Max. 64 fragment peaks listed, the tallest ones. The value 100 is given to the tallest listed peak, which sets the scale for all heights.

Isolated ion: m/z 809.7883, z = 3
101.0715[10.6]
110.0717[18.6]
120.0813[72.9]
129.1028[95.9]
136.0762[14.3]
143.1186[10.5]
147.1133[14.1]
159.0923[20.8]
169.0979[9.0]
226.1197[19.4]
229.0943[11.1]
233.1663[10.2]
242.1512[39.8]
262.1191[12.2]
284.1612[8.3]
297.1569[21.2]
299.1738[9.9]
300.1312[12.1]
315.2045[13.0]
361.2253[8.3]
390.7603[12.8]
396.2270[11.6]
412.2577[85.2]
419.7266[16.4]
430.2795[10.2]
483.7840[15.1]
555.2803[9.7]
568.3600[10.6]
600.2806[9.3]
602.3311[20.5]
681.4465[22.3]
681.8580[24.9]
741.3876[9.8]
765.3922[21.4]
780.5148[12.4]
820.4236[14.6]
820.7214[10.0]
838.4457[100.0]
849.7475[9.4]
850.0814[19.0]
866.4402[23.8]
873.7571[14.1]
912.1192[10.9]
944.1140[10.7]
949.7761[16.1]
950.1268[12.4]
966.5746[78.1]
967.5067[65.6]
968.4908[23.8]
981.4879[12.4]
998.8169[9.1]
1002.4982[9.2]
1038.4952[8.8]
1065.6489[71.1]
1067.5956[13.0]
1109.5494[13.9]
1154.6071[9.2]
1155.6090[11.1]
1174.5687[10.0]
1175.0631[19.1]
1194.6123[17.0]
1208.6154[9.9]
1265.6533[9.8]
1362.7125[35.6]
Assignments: y4 (430.2795) | y6 (602.3311) | y7 (765.3922) | y8 (866.4402) | y12 (1194.6123) | y13 (1265.6533) | y14 (1362.7125) | y14²⁺ (681.8580) | b5 (568.3600) | b6 (681.4465) | b7 (780.5148) | b7²⁺ (390.7603) | b9 (966.5746) | b10 (1065.6489) | b2-NH3²⁺ (120.0813) | PAG internal (226.1197) | PAGA internal (297.1569) | AGAV internal (299.1738) | PAGAV internal (396.2270) | VLQA internal (412.2577) | Q immonium (101.0715) | Y immonium (136.0762)
Peptide: RVLQALVADVPAGAVTTYGDLAAR - probable, 90%
Modified residues: none
Intensity explained: 44%
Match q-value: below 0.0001
Protein match: Methylated-DNA--protein-cysteine methyltransferase (DVU_0791, Q72DY8)
Organism: Nitratidesulfovibrio vulgaris
Residues the ladder does not order: R1-A5, A8-D9, G13-T16, G19-D20, L21-R24

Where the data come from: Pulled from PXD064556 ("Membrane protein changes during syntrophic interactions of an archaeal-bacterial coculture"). The study's record names Nitratidesulfovibrio vulgaris str. Hildenborough and Methanococcus maripaludis S2. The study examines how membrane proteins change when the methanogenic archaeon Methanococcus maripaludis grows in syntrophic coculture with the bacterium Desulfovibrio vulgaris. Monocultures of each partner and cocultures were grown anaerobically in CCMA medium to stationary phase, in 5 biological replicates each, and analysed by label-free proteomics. Sample conditions: material: whole cells; medium: CCMA medium, anaerobic, 37 °C; time: stationary phase. The peptides result from digestion with trypsin. Setup: Orbitrap Exploris 480, HCD.